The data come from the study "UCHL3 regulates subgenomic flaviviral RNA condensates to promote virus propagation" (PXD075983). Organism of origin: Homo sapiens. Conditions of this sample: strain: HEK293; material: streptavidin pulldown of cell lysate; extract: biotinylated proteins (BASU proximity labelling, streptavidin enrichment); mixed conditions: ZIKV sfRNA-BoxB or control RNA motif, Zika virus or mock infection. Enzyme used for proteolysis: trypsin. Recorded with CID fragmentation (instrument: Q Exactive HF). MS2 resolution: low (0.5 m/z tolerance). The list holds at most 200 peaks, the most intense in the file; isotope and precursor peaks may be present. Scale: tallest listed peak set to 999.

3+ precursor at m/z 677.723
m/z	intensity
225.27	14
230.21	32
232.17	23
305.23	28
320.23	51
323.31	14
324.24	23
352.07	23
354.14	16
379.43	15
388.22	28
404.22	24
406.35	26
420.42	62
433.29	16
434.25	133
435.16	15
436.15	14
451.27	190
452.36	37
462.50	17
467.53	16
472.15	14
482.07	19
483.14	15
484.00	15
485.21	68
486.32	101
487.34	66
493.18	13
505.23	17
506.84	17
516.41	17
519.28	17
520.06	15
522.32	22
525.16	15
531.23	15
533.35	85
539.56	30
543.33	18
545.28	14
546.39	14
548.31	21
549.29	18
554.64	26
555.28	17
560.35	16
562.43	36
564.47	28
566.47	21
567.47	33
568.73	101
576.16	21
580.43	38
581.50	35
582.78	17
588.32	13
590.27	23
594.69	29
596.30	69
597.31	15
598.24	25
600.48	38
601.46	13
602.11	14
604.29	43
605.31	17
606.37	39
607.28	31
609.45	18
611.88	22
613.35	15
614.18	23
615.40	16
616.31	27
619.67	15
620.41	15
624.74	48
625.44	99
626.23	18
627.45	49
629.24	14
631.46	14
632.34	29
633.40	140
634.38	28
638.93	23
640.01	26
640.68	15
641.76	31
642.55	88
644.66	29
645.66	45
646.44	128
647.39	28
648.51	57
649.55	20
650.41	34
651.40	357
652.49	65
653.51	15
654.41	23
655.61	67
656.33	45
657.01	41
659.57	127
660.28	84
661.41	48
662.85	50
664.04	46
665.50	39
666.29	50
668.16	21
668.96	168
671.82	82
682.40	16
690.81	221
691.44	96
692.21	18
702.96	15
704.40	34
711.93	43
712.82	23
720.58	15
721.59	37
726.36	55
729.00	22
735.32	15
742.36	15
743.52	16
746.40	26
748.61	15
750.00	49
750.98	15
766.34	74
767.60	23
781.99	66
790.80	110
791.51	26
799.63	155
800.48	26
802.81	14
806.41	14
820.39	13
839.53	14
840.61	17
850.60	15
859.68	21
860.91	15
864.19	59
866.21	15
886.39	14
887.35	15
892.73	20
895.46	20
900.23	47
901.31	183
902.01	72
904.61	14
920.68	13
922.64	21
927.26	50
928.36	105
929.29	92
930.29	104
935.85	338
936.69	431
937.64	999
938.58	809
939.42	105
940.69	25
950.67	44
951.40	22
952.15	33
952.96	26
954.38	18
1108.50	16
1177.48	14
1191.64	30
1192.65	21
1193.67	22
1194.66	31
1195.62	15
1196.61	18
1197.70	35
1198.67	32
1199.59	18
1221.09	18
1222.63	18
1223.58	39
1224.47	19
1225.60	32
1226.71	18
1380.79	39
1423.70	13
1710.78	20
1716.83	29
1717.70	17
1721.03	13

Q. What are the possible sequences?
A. (tmtpro)-EVGNK(tmtpro)EDAEK(tmtpro) (0.99)

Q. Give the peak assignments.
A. 406.35 (a1); 434.25 (b1); 435.16 (b1 iso1); 451.27 (y1); 452.36 (y1 iso1); 533.35 (b2); 568.73 (b5^2); 580.43 (y2); 590.27 (b3); 633.40 (b6^2 or y3-18); 651.40 (y3); 652.49 (y3 iso1); 671.82 (precursor-18^3); 690.81 (b7^2); 704.40 (b4); 721.59 (y7^2); 750.00 (y8^2); 766.34 (y4); 790.80 (b9^2 or y9-18^2); 799.63 (y9^2); 895.46 (y5); 1380.79 (b7)

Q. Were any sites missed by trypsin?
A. Cleavage did not occur after K5; the total is 1.